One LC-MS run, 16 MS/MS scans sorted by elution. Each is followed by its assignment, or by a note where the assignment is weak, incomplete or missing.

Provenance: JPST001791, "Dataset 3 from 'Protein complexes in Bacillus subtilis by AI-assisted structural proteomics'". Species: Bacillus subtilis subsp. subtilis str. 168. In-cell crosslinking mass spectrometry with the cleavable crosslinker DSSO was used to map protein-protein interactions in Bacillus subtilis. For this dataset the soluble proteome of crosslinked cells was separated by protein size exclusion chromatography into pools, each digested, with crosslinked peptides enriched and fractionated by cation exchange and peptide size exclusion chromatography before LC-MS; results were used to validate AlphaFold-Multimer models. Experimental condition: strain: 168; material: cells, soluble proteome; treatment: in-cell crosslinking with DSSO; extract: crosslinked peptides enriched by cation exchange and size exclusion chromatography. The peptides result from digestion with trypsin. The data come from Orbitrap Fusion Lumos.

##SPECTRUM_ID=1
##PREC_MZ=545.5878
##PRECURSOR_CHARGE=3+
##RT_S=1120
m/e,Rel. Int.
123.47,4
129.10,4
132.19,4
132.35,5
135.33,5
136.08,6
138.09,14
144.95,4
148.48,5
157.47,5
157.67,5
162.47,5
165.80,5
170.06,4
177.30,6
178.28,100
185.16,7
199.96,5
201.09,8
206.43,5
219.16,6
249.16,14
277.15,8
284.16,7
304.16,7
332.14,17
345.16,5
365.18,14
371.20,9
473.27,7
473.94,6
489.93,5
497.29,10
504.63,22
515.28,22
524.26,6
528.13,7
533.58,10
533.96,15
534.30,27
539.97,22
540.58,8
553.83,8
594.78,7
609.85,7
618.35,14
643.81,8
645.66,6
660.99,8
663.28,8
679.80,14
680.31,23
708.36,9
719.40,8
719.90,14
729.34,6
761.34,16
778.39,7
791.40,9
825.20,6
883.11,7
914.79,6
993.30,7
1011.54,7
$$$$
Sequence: IYLDHAATSPM[Oxidation]DER
ID confidence: 90%
Formula: C69H107N19O25S; Precursor neutral mass: 1633.742 Da
Fragment assignments:
| m/z | ion |
|---|---|
| 304.16 | y2 |
| 663.28 | y5 |
| 332.14 | y5++ |
| 679.80 | y12++ |
| 761.34 | y13++ |
| 277.15 | b2 |
| 729.34 | y13-CH4SO++ |
| 249.16 | a2 |
| 524.26 | prec-CH4SO+++ |
| 136.08 | Y immonium |
| 680.31 | y12++ iso1 |

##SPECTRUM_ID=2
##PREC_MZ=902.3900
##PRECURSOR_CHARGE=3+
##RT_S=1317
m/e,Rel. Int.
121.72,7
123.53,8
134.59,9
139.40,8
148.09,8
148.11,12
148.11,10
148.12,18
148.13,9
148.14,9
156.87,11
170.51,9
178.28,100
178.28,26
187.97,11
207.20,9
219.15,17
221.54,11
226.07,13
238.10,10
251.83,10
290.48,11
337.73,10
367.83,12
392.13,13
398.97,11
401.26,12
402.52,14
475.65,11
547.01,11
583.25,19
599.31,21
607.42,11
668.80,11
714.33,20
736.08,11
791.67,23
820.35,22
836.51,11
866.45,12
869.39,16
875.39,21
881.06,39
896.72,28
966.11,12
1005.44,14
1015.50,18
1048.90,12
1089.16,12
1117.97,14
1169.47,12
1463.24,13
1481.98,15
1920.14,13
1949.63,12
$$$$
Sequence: VFSHYDSM[+15.9949]TVGEM[+15.9949]SSTTVDHC[+71.0371]IR
ID confidence: 60%
Other possibilities: another sequence or form (40%)
Precursor neutral mass: 2704.148 Da
Fragment assignments:
| m/z | ion |
|---|---|
| 599.31 | y4 |
| 714.33 | y5 |
| 1015.50 | y8 |
| 668.80 | y11++ |
| 1117.97 | y19++ |
| 820.35 | y21+++ |
| 583.25 | b10-H2O++ |
| 219.15 | a2 |
| 881.06 | prec-CH4SO+++ |
| 896.72 | prec-NH3+++ |

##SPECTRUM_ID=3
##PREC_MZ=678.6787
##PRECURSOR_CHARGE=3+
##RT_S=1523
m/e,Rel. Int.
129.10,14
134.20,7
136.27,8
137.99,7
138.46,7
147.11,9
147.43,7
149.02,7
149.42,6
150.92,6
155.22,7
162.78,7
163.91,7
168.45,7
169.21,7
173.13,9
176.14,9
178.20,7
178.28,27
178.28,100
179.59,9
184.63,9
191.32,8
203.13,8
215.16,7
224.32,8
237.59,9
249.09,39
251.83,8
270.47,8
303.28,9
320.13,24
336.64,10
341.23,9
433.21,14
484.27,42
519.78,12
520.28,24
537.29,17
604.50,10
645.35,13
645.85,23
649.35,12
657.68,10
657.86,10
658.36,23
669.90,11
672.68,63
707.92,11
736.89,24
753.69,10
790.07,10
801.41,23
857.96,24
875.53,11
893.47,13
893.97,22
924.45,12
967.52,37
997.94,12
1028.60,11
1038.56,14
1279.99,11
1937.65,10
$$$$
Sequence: M[Oxidation]TALESAYIAPPHVPHGAR
ID confidence: 90%
Formula: C90H140N26O26S; Precursor neutral mass: 2033.014 Da
Fragment assignments:
| m/z | ion |
|---|---|
| 537.29 | y5 |
| 967.52 | y9 |
| 484.27 | y9++ |
| 1038.56 | y10 |
| 519.78 | y10++ |
| 657.86 | y12++ |
| 736.89 | y14++ |
| 801.41 | y15++ |
| 857.96 | y16++ |
| 893.47 | y17++ |
| 249.09 | b2 |
| 320.13 | b3 |
| 433.21 | b4 |
| 672.68 | prec-H2O+++ |
| 893.97 | y17++ iso1 |

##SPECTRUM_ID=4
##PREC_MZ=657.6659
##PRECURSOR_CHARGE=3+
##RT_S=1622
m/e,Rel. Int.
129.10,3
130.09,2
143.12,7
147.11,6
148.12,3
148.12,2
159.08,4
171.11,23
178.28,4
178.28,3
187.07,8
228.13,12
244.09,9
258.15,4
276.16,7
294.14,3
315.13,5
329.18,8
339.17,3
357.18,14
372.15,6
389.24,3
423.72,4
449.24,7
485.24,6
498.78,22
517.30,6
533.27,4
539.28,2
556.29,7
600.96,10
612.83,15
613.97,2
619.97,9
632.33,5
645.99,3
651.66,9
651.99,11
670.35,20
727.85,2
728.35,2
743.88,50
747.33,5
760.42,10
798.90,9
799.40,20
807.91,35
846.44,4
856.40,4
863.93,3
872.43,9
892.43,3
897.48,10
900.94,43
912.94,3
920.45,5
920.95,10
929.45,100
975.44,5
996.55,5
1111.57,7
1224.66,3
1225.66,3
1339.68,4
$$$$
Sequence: LGGEQFDIDVHKDQIEK
ID confidence: 99%
Formula: C86H135N23O30; Precursor neutral mass: 1969.976 Da
Fragment assignments:
| m/z | ion |
|---|---|
| 147.11 | y1 |
| 276.16 | y2 |
| 389.24 | y3 |
| 517.30 | y4 |
| 632.33 | y5 |
| 760.42 | y6 |
| 897.48 | y7 |
| 449.24 | y7++ |
| 996.55 | y8 |
| 498.78 | y8++ |
| 1111.57 | y9 |
| 556.29 | y9++ |
| 1224.66 | y10 |
| 612.83 | y10++ |
| 743.88 | y12++ |
| 807.91 | y13++ |
| 872.43 | y14++ |
| 900.94 | y15++ |
| 600.96 | y15+++ |
| 929.45 | y16++ |
| 619.97 | y16+++ |
| 171.11 | b2 |
| 228.13 | b3 |
| 357.18 | b4 |
| 485.24 | b5 |
| 747.33 | b7 |
| 975.44 | b9 |
| 727.85 | b13++ |
| 912.94 | b16++ |
| 129.10 | y1-H2O |
| 130.09 | y1-NH3 |
| 258.15 | y2-H2O |
| 798.90 | y13-H2O++ |
| 799.40 | y13-NH3++ |
| 863.93 | y14-NH3++ |
| 892.43 | y15-NH3++ |
| 920.45 | y16-H2O++ |
| 920.95 | y16-NH3++ |
| 339.17 | b4-H2O |
| 143.12 | a2 |
| 329.18 | a4 |
| 651.66 | prec-H2O+++ |
| 651.99 | prec-NH3+++ |
| 159.08 | int GE-CO |
| 187.07 | int GE |
| 244.09 | int DQ |
| 315.13 | int GEQ |
| 372.15 | int GGEQ |
| 728.35 | b13++ iso1 |
| 1225.66 | y10 iso1 |

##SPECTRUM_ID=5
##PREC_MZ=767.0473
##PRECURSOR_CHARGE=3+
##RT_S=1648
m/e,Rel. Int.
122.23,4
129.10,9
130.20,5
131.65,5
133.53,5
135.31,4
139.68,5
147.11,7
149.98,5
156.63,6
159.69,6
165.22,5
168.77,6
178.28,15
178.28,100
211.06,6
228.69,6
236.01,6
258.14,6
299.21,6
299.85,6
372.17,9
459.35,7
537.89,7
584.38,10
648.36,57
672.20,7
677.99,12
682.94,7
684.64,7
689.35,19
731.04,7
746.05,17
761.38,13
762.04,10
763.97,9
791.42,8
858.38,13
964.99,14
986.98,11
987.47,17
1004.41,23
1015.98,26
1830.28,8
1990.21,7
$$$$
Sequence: YAHLEQM[Oxidation]DPKEEDIPVLQK
ID confidence: 60%
Other possibilities: another sequence or form (40%)
Precursor neutral mass: 2298.120 Da
Fragment assignments:
| m/z | ion |
|---|---|
| 147.11 | y1 |
| 584.38 | y5 |
| 648.36 | y11++ |
| 372.17 | b3 |
| 1004.41 | b8 |
| 858.38 | b14++ |
| 129.10 | y1-H2O |
| 258.14 | y2-NH3 |
| 761.38 | prec-NH3+++ |

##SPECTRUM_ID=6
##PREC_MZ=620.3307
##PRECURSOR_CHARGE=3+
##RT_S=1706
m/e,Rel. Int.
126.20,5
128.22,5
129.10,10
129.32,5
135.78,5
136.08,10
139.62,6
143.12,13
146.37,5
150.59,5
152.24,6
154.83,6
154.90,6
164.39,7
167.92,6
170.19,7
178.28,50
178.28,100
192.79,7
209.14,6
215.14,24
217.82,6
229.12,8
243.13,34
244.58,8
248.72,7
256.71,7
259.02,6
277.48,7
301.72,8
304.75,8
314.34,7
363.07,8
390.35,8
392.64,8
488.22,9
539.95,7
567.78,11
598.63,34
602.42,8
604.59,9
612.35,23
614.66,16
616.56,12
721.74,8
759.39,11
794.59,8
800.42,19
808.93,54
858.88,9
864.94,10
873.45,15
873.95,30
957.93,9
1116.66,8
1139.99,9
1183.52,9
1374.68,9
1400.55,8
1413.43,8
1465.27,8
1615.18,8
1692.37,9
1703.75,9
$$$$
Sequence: IEVDNHIANQITNHIK
ID confidence: 90%
Formula: C80H131N25O26; Precursor neutral mass: 1857.970 Da
Fragment assignments:
| m/z | ion |
|---|---|
| 612.35 | y5 |
| 759.39 | y13++ |
| 808.93 | y14++ |
| 873.45 | y15++ |
| 243.13 | b2 |
| 567.78 | b10++ |
| 129.10 | y1-H2O |
| 800.42 | y14-NH3++ |
| 864.94 | y15-NH3++ |
| 215.14 | a2 |
| 614.66 | prec-NH3+++ |
| 873.95 | y15++ iso1 |

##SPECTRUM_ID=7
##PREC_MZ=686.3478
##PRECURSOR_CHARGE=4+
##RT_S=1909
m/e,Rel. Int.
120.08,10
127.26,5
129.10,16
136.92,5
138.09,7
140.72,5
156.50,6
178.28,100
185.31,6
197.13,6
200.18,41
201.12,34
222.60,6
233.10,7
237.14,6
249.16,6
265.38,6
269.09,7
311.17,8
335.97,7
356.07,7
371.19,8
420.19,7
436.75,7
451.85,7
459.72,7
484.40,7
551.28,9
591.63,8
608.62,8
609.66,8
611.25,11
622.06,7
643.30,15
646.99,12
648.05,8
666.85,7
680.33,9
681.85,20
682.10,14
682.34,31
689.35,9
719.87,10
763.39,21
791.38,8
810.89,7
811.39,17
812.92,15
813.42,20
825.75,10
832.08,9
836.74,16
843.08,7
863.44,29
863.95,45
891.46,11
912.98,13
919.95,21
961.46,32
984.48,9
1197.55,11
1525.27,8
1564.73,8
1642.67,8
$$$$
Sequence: QLEQSGFQVTVSSM[Oxidation]SDFKPNQLKK
ID confidence: 90%
Formula: C119H192N32O40S; Precursor neutral mass: 2741.362 Da
Fragment assignments:
| m/z | ion |
|---|---|
| 719.87 | y12++ |
| 763.39 | y13++ |
| 812.92 | y14++ |
| 863.44 | y15++ |
| 912.98 | y16++ |
| 371.19 | b3 |
| 643.30 | b6 |
| 129.10 | y1-H2O |
| 681.85 | prec-H2O++++ |
| 682.10 | prec-NH3++++ |
| 120.08 | F immonium |
| 682.34 | prec-NH3++++ iso1 |
| 813.42 | y14++ iso1 |
| 863.95 | y15++ iso1 |

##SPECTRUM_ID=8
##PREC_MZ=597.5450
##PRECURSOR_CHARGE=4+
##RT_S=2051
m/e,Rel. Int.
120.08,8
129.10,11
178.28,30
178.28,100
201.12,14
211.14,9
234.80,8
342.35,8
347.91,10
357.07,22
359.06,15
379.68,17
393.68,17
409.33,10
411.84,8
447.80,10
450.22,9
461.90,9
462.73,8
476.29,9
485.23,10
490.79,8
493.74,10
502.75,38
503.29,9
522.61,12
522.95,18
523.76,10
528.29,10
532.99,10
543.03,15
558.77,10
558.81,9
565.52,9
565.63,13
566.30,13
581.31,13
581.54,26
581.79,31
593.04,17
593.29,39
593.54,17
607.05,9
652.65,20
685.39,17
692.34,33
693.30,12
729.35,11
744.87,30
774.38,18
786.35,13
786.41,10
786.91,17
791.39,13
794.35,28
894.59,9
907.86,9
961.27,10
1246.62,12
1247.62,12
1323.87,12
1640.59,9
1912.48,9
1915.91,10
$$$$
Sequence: [Gln->pyro-Glu]-QALHSEHLSFIHPLTQENM[Oxidation]R
ID confidence: 90%
Formula: C104H159N31O32S; Precursor neutral mass: 2386.151 Da
Fragment assignments:
| m/z | ion |
|---|---|
| 693.30 | y5 |
| 794.35 | y6 |
| 502.75 | y8++ |
| 744.87 | y12++ |
| 523.76 | y17++++ |
| 786.35 | b7 |
| 393.68 | b7++ |
| 450.22 | b8++ |
| 493.74 | b9++ |
| 1246.62 | b11 |
| 692.34 | b12++ |
| 461.90 | b12+++ |
| 565.63 | b15+++ |
| 581.54 | prec-CH4SO++++ |
| 593.04 | prec-H2O++++ |
| 593.29 | prec-NH3++++ |
| 120.08 | F immonium |
| 581.79 | prec-CH4SO++++ iso1 |
| 593.54 | prec-NH3++++ iso1 |
| 1247.62 | b11 iso1 |

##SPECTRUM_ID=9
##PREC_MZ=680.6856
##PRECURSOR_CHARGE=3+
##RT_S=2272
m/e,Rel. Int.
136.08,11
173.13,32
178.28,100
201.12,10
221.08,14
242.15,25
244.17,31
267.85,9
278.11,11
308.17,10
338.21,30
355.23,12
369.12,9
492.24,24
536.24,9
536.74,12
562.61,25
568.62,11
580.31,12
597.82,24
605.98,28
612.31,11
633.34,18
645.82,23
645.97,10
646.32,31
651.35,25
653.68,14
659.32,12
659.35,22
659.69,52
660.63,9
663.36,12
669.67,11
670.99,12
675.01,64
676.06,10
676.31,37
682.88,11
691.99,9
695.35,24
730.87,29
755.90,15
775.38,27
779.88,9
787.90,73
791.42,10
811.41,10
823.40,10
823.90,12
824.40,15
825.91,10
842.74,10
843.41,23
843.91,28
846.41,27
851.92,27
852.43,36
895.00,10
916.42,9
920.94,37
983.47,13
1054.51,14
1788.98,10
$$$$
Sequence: [Gln->pyro-Glu]-QILQNAVHVAHAVGNNM[Oxidation]PK
ID confidence: 99%
Formula: C88H142N28O26S; Precursor neutral mass: 2039.035 Da
Fragment assignments:
| m/z | ion |
|---|---|
| 244.17 | y2 |
| 676.31 | y6 |
| 775.38 | y7 |
| 846.41 | y8 |
| 983.47 | y9 |
| 492.24 | y9++ |
| 1054.51 | y10 |
| 645.82 | y12++ |
| 695.35 | y13++ |
| 730.87 | y14++ |
| 787.90 | y15++ |
| 851.92 | y16++ |
| 605.98 | y17+++ |
| 338.21 | b3 |
| 580.31 | b5 |
| 651.35 | b6 |
| 597.82 | b11++ |
| 633.34 | b12++ |
| 682.88 | b13++ |
| 612.31 | y6-CH4SO |
| 663.36 | y13-CH4SO++ |
| 755.90 | y15-CH4SO++ |
| 843.41 | y16-NH3++ |
| 659.35 | prec-CH4SO+++ |
| 675.01 | prec-NH3+++ |
| 242.15 | int LQ |
| 308.17 | int AVH |
| 355.23 | int ILQ |
| 646.32 | y12++ iso1 |
| 843.91 | y16-NH3++ iso1 |
| 852.43 | y16++ iso1 |

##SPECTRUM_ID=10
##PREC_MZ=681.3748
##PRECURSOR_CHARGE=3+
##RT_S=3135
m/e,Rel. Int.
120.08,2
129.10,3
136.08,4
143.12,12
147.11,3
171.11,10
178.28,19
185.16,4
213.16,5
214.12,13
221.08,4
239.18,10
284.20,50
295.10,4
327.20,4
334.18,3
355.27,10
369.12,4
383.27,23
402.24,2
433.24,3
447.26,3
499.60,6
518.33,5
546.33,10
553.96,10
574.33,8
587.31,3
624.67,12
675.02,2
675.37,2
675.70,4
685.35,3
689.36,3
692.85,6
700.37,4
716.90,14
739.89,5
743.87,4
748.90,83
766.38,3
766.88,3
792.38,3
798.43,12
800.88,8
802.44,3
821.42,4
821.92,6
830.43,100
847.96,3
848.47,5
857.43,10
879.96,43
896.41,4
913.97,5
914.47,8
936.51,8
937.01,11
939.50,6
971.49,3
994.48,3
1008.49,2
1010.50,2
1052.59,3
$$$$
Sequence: GLLVYPTM[Oxidation]VLHLDVGRDK
ID confidence: 99%
Formula: C92H152N24O26S; Precursor neutral mass: 2041.103 Da
Fragment assignments:
| m/z | ion |
|---|---|
| 147.11 | y1 |
| 574.33 | y5 |
| 689.36 | y6 |
| 802.44 | y7 |
| 939.50 | y8 |
| 1052.59 | y9 |
| 700.37 | y12++ |
| 748.90 | y13++ |
| 830.43 | y14++ |
| 879.96 | y15++ |
| 936.51 | y16++ |
| 624.67 | y16+++ |
| 171.11 | b2 |
| 284.20 | b3 |
| 383.27 | b4 |
| 546.33 | b5 |
| 129.10 | y1-H2O |
| 716.90 | y13-CH4SO++ |
| 739.89 | y13-H2O++ |
| 798.43 | y14-CH4SO++ |
| 821.42 | y14-H2O++ |
| 847.96 | y15-CH4SO++ |
| 143.12 | a2 |
| 355.27 | a4 |
| 518.33 | a5 |
| 675.37 | prec-H2O+++ |
| 675.70 | prec-NH3+++ |
| 185.16 | int LV-CO |
| 213.16 | int LV |
| 136.08 | Y immonium |
| 821.92 | y14-H2O++ iso1 |
| 848.47 | y15-CH4SO++ iso1 |
| 937.01 | y16++ iso1 |

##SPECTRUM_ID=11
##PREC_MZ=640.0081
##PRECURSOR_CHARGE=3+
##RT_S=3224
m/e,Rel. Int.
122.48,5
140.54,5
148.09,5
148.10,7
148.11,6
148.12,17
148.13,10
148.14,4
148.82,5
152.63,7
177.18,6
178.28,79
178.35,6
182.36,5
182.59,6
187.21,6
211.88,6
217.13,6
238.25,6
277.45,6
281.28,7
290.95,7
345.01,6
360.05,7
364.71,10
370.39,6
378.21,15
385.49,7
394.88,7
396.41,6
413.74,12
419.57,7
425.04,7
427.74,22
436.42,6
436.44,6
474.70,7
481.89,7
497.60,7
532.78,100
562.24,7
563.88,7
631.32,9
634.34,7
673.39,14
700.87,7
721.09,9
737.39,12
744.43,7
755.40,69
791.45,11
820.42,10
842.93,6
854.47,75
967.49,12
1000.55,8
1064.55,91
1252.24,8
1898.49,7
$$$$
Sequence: ELRDQLVPFM[Oxidation]EGLLNK
ID confidence: 90%
Formula: C85H140N22O26S; Precursor neutral mass: 1917.002 Da
Fragment assignments:
| m/z | ion |
|---|---|
| 673.39 | y6 |
| 820.42 | y7 |
| 967.49 | y8 |
| 1064.55 | y9 |
| 532.78 | y9++ |
| 755.40 | b6 |
| 378.21 | b6++ |
| 854.47 | b7 |
| 427.74 | b7++ |
| 1000.55 | y9-CH4SO |
| 737.39 | b6-H2O |
| 634.34 | prec-NH3+++ |

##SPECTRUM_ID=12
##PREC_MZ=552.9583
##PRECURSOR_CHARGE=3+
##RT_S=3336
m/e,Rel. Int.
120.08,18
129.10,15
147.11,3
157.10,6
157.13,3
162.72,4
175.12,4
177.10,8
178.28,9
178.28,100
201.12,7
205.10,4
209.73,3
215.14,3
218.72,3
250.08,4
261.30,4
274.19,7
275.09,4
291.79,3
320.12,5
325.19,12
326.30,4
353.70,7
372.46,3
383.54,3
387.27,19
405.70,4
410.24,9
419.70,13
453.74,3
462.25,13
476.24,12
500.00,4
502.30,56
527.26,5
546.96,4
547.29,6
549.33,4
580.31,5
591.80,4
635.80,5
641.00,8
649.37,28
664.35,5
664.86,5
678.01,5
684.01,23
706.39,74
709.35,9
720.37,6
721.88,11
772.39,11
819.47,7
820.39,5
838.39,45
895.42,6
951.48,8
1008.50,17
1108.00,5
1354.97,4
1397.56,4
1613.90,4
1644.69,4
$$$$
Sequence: LSEHLEELGFDLVR
ID confidence: 99%
Formula: C74H117N19O24; Precursor neutral mass: 1655.853 Da
Fragment assignments:
| m/z | ion |
|---|---|
| 175.12 | y1 |
| 274.19 | y2 |
| 387.27 | y3 |
| 502.30 | y4 |
| 649.37 | y5 |
| 325.19 | y5++ |
| 706.39 | y6 |
| 353.70 | y6++ |
| 819.47 | y7 |
| 410.24 | y7++ |
| 664.35 | y11++ |
| 772.39 | y13++ |
| 201.12 | b2 |
| 580.31 | b5 |
| 709.35 | b6 |
| 838.39 | b7 |
| 419.70 | b7++ |
| 951.48 | b8 |
| 476.24 | b8++ |
| 1008.50 | b9 |
| 635.80 | b11++ |
| 820.39 | b7-H2O |
| 546.96 | prec-H2O+++ |
| 177.10 | int GF-CO |
| 205.10 | int GF |
| 320.12 | int GFD |
| 120.08 | F immonium |
| 547.29 | prec-H2O+++ iso1 |
| 664.86 | y11++ iso1 |

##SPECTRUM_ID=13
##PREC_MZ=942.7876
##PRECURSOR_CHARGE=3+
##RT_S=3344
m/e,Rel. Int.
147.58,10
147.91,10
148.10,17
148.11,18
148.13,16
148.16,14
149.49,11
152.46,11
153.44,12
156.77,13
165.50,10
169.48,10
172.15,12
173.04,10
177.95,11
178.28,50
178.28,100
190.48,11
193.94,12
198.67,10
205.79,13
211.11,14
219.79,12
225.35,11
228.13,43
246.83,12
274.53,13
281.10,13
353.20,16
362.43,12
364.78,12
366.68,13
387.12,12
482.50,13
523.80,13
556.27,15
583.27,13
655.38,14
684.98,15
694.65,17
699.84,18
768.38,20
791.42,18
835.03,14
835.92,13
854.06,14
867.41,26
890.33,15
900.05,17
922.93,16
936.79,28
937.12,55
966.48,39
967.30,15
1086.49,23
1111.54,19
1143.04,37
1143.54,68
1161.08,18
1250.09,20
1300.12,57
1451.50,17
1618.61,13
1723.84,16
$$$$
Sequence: VQTNVLNDVIM[Oxidation]DAVAM[Oxidation]NPTPTHNGSR
ID confidence: 60%
Other possibilities: another sequence or form (40%)
Precursor neutral mass: 2825.341 Da
Fragment assignments:
| m/z | ion |
|---|---|
| 768.38 | y7 |
| 966.48 | y9 |
| 1086.49 | y20++ |
| 1143.04 | y21++ |
| 1300.12 | y24++ |
| 228.13 | b2 |
| 655.38 | b6 |
| 211.11 | b2-NH3 |
| 867.41 | b8-NH3 |
| 936.79 | prec-H2O+++ |
| 937.12 | prec-NH3+++ |
| 1143.54 | y21++ iso1 |

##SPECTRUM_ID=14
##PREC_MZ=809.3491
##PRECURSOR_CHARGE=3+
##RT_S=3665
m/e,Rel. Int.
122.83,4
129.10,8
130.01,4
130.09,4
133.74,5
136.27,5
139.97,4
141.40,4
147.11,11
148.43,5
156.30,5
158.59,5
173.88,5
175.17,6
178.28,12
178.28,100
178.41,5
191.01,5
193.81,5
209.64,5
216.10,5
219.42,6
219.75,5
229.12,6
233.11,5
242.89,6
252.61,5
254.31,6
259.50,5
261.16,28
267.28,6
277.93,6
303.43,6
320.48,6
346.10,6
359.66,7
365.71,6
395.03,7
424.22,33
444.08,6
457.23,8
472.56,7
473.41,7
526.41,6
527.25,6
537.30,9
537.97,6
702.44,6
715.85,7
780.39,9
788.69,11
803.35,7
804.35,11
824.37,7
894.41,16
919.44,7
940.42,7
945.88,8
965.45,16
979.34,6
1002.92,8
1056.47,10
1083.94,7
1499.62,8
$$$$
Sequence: DAFHYLFAM[Oxidation]EEEM[Oxidation]NEIYNK
ID confidence: 99%
Formula: C108H152N24O36S2; Precursor neutral mass: 2425.025 Da
Fragment assignments:
| m/z | ion |
|---|---|
| 147.11 | y1 |
| 261.16 | y2 |
| 424.22 | y3 |
| 537.30 | y4 |
| 780.39 | y6 |
| 1056.47 | y8 |
| 894.41 | b7 |
| 965.45 | b8 |
| 1499.62 | b12 |
| 129.10 | y1-H2O |
| 130.09 | y1-NH3 |
| 803.35 | prec-H2O+++ |

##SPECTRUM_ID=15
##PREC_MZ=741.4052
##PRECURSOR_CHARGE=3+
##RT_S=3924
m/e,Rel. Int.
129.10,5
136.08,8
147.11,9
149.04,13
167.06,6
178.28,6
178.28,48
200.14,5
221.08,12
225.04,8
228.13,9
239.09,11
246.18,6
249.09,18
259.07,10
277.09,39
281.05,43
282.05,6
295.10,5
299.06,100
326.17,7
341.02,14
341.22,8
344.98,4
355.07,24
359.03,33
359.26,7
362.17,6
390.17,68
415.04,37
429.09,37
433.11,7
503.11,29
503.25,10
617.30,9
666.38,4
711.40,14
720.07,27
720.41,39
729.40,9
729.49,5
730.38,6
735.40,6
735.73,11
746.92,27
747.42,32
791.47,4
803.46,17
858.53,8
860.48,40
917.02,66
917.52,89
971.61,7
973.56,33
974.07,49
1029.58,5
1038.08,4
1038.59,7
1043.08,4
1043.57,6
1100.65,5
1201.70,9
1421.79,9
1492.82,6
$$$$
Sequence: M[Oxidation]EIINIAGYTEIEKLEIVK
ID confidence: 99%
Formula: C100H168N22O32S; Precursor neutral mass: 2221.194 Da
Fragment assignments:
| m/z | ion |
|---|---|
| 147.11 | y1 |
| 246.18 | y2 |
| 359.26 | y3 |
| 729.49 | y6 |
| 858.53 | y7 |
| 971.61 | y8 |
| 1100.65 | y9 |
| 1201.70 | y10 |
| 1421.79 | y12 |
| 711.40 | y12++ |
| 1492.82 | y13 |
| 746.92 | y13++ |
| 803.46 | y14++ |
| 860.48 | y15++ |
| 917.02 | y16++ |
| 973.56 | y17++ |
| 1038.08 | y18++ |
| 277.09 | b2 |
| 390.17 | b3 |
| 503.25 | b4 |
| 617.30 | b5 |
| 730.38 | b6 |
| 129.10 | y1-H2O |
| 1029.58 | y18-NH3++ |
| 259.07 | b2-H2O |
| 326.17 | b3-CH4SO |
| 666.38 | b6-CH4SO |
| 249.09 | a2 |
| 362.17 | a3 |
| 720.07 | prec-CH4SO+++ |
| 735.40 | prec-H2O+++ |
| 735.73 | prec-NH3+++ |
| 341.22 | int IIN |
| 136.08 | Y immonium |
| 720.41 | prec-CH4SO+++ iso1 |
| 747.42 | y13++ iso1 |
| 917.52 | y16++ iso1 |
| 974.07 | y17++ iso1 |
| 1038.59 | y18++ iso1 |

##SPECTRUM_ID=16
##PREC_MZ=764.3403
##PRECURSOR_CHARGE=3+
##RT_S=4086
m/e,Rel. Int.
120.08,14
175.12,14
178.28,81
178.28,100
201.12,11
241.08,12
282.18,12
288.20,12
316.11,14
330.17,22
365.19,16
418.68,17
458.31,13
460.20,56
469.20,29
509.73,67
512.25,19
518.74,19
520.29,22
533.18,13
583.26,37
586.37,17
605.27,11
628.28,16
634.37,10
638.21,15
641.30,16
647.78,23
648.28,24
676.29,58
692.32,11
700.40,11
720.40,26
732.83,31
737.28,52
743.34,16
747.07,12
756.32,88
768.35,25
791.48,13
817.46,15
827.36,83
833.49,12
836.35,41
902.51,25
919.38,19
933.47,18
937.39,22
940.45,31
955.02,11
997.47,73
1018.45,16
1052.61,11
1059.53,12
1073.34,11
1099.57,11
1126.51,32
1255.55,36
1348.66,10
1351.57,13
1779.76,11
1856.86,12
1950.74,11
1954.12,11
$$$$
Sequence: C[+71.0371]M[+15.9949]AC[+71.0371]AVVTVEEGIADEFM[+15.9949]AK
ID confidence: 90%
Precursor neutral mass: 2289.999 Da
Fragment assignments:
| m/z | ion |
|---|---|
| 365.19 | y3 |
| 512.25 | y4 |
| 641.30 | y5 |
| 756.32 | y6 |
| 827.36 | y7 |
| 940.45 | y8 |
| 997.47 | y9 |
| 1126.51 | y10 |
| 1255.55 | y11 |
| 628.28 | y11++ |
| 638.21 | b5 |
| 737.28 | b6 |
| 836.35 | b7 |
| 937.39 | b8 |
| 1351.57 | b12 |
| 1779.76 | b16 |
| 201.12 | y2-NH3 |
| 692.32 | y6-CH4SO |
| 933.47 | y9-CH4SO |
| 919.38 | b8-H2O |
| 1018.45 | b9-H2O |
| 316.11 | int EEG |
| 330.17 | int TVE |
| 120.08 | F immonium |